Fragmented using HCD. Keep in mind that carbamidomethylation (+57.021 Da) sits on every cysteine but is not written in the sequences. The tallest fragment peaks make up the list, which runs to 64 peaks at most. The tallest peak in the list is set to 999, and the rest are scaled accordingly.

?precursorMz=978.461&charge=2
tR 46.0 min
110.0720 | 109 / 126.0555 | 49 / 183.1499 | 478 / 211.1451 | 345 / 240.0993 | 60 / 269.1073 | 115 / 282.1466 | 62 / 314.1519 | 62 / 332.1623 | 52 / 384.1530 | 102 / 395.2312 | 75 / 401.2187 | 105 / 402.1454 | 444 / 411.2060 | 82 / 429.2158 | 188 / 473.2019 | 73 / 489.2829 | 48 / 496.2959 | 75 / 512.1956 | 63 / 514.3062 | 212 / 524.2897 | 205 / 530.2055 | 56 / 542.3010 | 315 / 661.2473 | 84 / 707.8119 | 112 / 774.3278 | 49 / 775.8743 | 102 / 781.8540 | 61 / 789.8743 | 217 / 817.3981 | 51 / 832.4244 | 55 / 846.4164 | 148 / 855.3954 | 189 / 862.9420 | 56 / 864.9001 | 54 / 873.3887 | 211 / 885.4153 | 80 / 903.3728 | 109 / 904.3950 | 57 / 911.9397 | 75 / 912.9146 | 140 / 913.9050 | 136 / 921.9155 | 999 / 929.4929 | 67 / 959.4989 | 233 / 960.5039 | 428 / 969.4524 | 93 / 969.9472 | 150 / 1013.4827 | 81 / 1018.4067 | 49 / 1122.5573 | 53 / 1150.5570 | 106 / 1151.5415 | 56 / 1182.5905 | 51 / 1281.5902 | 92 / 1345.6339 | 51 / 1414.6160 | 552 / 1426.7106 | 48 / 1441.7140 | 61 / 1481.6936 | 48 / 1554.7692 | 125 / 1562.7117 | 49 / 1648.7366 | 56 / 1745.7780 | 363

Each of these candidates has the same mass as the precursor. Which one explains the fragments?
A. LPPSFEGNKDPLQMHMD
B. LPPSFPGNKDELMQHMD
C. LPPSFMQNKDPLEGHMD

LPPSFPGNKDELMQHMD, candidate B. Compare the matched b and y ions: 16 for A, 19 for B and 13 for C.

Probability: 99%
Explained peaks: 110.0720 -> imm H, 183.1499 -> a2, 211.1451 -> b2, 269.1073 -> int HM, 282.1466 -> int PPS, 314.1519 -> int PSF-H2O, 332.1623 -> int PSF, 395.2312 -> b4, 402.1454 -> y3, 429.2158 -> int PPSF, 512.1956 -> y4-H2O, 514.3062 -> a5, 524.2897 -> b5-H2O, 530.2055 -> y4, 542.3010 -> b5, 661.2473 -> y5, 707.8119 -> y12++, 774.3278 -> y6, 846.4164 -> b15++, 873.3887 -> y15++, 903.3728 -> y7, 911.9397 -> b16++, 912.9146 -> y16-H2O++, 921.9155 -> y16++, 969.4524 -> parent-H2O++, 969.9472 -> parent-NH3++, 1018.4067 -> y8, 1182.5905 -> b11, 1414.6160 -> y12, 1426.7106 -> b13, 1554.7692 -> b14, 1745.7780 -> y15